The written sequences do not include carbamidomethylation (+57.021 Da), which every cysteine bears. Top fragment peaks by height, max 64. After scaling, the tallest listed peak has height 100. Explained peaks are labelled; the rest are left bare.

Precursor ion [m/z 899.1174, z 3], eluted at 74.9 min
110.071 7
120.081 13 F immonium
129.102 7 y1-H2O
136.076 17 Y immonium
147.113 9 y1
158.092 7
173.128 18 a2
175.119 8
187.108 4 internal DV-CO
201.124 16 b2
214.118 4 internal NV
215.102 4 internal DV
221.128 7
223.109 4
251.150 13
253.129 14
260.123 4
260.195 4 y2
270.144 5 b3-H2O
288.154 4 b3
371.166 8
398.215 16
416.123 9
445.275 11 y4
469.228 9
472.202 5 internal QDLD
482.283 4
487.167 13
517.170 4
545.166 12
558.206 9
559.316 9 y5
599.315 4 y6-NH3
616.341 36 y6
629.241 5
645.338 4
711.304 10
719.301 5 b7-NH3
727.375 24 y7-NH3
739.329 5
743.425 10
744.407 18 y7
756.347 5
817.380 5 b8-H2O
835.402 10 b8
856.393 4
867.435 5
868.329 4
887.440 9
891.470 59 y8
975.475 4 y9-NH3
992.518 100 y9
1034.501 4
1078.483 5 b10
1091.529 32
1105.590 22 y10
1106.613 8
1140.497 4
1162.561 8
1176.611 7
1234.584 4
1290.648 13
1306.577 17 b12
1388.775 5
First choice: SLSYNGNVQDLDVNAITFQGNGQLK
Certainty: 0.99
Molecular formula: C116H183N33O41 | Calculated monoisotopic mass: 2694.3249 Da | Explained intensity: 60% | Bond coverage: 14 of 24 | From protein: Apolipophorins (LOC408961, A0A7M7SQ18) | Location: 1581-1605 | Protein's organism: Apis mellifera | Order not fixed by the main ion series: S1-L2, Y4-V8, Q9-D10, L11-D12, V13-A15, G22-Q23

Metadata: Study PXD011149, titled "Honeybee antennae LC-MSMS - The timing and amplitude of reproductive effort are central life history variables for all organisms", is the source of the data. Sample from Apis mellifera. The study asks why honey bees selected for royal jelly production raise far more queens, focusing on sensory differences in nurse bees. Antennal proteomes of nurse bees from unselected Italian bees and royal jelly bees (3 colonies each) were compared by label-free quantification. Proteins were digested with trypsin. MS instrument: Q Exactive.